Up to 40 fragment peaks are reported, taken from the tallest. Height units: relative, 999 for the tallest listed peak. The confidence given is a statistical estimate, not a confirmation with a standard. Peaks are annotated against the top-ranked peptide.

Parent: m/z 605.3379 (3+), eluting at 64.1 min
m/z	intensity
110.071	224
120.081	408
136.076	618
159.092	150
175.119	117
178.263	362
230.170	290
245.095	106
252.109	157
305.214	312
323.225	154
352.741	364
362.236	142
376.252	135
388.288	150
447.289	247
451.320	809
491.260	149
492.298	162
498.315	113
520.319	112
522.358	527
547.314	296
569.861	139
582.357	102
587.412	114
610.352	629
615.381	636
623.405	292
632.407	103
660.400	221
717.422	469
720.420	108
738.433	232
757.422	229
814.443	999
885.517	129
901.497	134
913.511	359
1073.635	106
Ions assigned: y1 451.320; y2 522.358; y3 623.405; y4 738.433; y5 901.497; b1 376.252; b2 447.289; b3 610.352; b4 757.422; b5 814.443; b6 913.511; y4-H2O 720.420; a3 582.357; a6 885.517; F immonium 120.081; Y immonium 136.076; tag ion 305.214
First choice: (+304.21)-AAYFGVYDTAK(+304.21) (confidence 0.99)
Formula: C73[13C]14H130N14[15N]4O23 | Monoisotopic mass: 1812.9907 Da | Share of listed intensity explained: 56% | Bonds covered: 10 of 10 | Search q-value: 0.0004 | Source protein: ADP/ATP translocase 1 (Slc25a4, P48962) | Position in protein: 189-199 | Observed mass: 1812.992 Da | Residues the ladder does not order: none

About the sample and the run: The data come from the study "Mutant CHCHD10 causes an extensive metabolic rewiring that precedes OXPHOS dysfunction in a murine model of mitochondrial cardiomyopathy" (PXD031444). Sample species: Mus musculus. Sample details: material: heart. The digesting enzyme was trypsin. Instrument used: Orbitrap Fusion Lumos. Fragmentation used: HCD.